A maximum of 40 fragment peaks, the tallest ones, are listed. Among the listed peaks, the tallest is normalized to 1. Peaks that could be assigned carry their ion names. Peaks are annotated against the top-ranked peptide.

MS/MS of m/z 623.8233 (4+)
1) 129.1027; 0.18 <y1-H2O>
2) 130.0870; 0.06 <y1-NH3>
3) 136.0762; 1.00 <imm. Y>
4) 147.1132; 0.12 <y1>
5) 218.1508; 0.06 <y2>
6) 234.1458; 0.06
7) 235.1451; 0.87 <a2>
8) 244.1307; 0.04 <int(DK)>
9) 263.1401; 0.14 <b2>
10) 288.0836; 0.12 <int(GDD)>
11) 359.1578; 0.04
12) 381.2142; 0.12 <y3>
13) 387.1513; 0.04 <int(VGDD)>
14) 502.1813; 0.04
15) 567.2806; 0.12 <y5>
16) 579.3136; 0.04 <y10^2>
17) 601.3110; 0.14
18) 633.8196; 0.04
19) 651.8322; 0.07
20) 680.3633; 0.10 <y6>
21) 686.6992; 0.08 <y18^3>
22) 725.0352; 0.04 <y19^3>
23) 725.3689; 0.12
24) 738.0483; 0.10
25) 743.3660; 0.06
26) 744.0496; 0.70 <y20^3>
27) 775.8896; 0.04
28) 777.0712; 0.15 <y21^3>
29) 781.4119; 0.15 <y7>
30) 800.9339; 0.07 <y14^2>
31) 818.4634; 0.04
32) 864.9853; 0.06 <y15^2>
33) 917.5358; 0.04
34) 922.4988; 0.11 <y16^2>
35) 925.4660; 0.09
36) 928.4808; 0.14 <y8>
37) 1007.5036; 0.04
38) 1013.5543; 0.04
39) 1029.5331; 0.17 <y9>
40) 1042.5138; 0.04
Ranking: {"YVGDDVDKISKDKTFTIADYAK": 0.99}
PTMs: none
Chemical formula: C112H174N26O38
Calculated monoisotopic mass: 2491.2482 Da
Error: +6.4 ppm
Cleavages seen: 16 of 21
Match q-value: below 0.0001
Order not shown by the fragments: D5-V6, I9-D12, A18-D19

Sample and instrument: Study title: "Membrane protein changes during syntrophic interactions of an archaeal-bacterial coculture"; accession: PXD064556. Species in the dataset: Nitratidesulfovibrio vulgaris str. Hildenborough and Methanococcus maripaludis S2. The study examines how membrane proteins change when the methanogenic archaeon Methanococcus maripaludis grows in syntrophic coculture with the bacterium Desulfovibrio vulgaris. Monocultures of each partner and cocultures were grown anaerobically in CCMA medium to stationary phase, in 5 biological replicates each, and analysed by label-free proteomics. For digestion, trypsin was used. Instrument: Orbitrap Exploris 480; fragmentation: HCD.